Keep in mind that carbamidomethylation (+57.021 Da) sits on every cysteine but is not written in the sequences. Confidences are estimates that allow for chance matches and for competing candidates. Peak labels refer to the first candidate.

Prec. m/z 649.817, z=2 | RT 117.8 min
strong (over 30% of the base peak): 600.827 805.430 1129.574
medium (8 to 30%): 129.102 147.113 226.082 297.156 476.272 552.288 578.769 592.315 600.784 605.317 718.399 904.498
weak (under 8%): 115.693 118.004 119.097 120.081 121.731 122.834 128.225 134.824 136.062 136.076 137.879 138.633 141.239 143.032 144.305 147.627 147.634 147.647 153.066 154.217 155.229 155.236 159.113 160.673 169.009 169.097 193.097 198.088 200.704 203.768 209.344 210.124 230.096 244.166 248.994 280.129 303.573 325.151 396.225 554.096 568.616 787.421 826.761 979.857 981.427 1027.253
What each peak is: 147.113 is y1 +K | 476.272 is y4 +SLE | 605.317 is y5 +E | 718.399 is y6 +L | 805.430 is y7 +S | 904.498 is y8 +V | 129.102 is y1-H2O | 787.421 is y7-H2O | 169.097 is b2-H3PO4 | 297.156 is b3-H3PO4 | 396.225 is b4-H3PO4 | 600.827 is p-H3PO4++
Proposed sequence: VS(ph)QVSLESLEK
Conf.: 0.99
Formula: C52H92N13O23P
Theoretical neutral mass: 1297.6167 Da
Bonds covered: 6 of 10
Protein match: Nestin (Nes, Q6P5H2)
Location: 879-889
Order not fixed by the main ion series: V1-Q3, S8-E10

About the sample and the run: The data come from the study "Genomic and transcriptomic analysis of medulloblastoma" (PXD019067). The sample is from Mus musculus. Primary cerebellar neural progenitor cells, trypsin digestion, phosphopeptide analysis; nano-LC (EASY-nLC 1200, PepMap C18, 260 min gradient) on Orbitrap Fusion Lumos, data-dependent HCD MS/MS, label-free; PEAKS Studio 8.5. Peptides were produced with trypsin as the protease.